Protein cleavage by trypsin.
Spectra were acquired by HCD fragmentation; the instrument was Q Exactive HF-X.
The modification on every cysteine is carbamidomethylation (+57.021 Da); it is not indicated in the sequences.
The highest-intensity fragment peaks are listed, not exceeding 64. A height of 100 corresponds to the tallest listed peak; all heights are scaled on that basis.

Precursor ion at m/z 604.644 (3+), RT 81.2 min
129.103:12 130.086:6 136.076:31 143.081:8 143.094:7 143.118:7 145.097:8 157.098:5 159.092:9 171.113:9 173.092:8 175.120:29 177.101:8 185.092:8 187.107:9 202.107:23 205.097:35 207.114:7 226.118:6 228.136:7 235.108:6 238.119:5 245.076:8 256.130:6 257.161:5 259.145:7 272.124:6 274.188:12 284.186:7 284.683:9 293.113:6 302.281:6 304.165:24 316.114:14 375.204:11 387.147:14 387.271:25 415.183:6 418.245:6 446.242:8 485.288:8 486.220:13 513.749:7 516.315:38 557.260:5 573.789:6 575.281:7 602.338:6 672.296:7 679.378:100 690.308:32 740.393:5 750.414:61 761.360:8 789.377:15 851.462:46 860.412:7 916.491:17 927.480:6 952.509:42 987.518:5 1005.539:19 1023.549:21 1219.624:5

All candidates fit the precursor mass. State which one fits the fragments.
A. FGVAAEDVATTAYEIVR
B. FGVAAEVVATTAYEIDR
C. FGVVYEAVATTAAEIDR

Candidate A. Tally of matched b and y ions: 17 for A, 6 for B and 3 for C.

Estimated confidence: very strong
Assigned peaks:
| m/z | ion |
|---|---|
| 129.103 | internal-GV-CO |
| 136.076 | immonium Y |
| 143.081 | internal-AA |
| 143.118 | internal-VA-CO |
| 145.097 | internal-AT-CO |
| 157.098 | internal-GV |
| 171.113 | internal-VA |
| 173.092 | internal-AT |
| 175.120 | y1 |
| 177.101 | a2 |
| 205.097 | b2 |
| 207.114 | internal-AY-CO |
| 228.136 | internal-GVA |
| 235.108 | internal-AY |
| 245.076 | internal-ED |
| 257.161 | y2-NH3 |
| 272.124 | internal-AAE |
| 274.188 | y2 |
| 293.113 | internal-YE |
| 304.165 | b3 |
| 316.114 | internal-AED |
| 375.204 | b4 |
| 387.271 | y3 |
| 415.183 | internal-AEDV |
| 418.245 | a5 |
| 446.242 | b5 |
| 516.315 | y4 |
| 575.281 | b6 |
| 672.296 | b7-H2O |
| 679.378 | y5 |
| 690.308 | b7 |
| 750.414 | y6 |
| 789.377 | b8 |
| 851.462 | y7 |
| 860.412 | b9 |
| 952.509 | y8 |
| 1005.539 | y9-H2O |
| 1023.549 | y9 |
| 1219.624 | y11-H2O |